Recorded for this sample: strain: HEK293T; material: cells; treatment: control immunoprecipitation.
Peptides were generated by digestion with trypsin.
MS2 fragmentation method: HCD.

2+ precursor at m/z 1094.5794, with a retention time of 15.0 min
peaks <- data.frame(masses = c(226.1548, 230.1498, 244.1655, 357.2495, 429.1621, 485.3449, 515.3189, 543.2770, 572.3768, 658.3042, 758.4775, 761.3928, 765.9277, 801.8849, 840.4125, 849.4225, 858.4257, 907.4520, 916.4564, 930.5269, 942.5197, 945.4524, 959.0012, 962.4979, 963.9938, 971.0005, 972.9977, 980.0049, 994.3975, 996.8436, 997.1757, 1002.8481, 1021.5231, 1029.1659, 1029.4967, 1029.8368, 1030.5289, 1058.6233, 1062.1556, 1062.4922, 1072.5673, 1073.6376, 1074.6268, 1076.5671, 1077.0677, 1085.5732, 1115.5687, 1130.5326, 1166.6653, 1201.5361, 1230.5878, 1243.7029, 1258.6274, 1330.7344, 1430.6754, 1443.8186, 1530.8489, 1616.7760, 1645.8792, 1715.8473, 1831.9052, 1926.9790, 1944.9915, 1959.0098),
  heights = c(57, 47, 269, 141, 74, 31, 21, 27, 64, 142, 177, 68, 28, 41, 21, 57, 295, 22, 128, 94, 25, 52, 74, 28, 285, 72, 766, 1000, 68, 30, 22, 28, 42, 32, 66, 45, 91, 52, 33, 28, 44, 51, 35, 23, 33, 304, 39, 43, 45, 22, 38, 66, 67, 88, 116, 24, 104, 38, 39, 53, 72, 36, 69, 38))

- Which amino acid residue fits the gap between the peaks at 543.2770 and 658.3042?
  The gap is 115.0272, which matches aspartate (D), residue mass 115.0269.

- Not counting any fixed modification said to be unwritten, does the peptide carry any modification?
  No modification to report.

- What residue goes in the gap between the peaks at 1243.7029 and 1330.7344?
  The gap amounts to 87.0315; the matching residue is serine (S) at residue mass 87.0320.

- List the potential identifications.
  TKPSEDSLSGQKGDSVSKLPK
Reliability: almost certain
Close rivals: none in contention

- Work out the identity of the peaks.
  226.1548: y2-H2O, 230.1498: b2, 244.1655: y2, 357.2495: y3, 429.1621: internal PSED, 485.3449: y4, 543.2770: b5, 572.3768: y5, 658.3042: b6, 758.4775: y7, 765.9277: y15^2, 840.4125: b8-H2O, 858.4257: b8, 907.4520: b18-H2O^2, 916.4564: b18^2, 930.5269: y9, 945.4524: b9, 963.9938: b19-H2O^2, 971.0005: y19-H2O^2, 972.9977: b19^2, 980.0049: y19^2, 1021.5231: b20^2, 1058.6233: y10, 1085.5732: p-H2O^2, 1130.5326: b11, 1243.7029: y12, 1258.6274: b12, 1330.7344: y13, 1430.6754: b14, 1443.8186: y14, 1530.8489: y15, 1616.7760: b16, 1645.8792: y16, 1831.9052: b18, 1926.9790: b19-H2O, 1944.9915: b19, 1959.0098: y19

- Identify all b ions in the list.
  b2, b5, b6, b8, b9, b11, b12, b14, b16, b18, b19 and b20.

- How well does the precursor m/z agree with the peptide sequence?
  The calculated m/z equals 1094.5764; accordingly, the error equals +2.7 ppm.

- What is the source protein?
  RNA-binding protein FXR2 (FXR2, P51116), residues 631 to 651.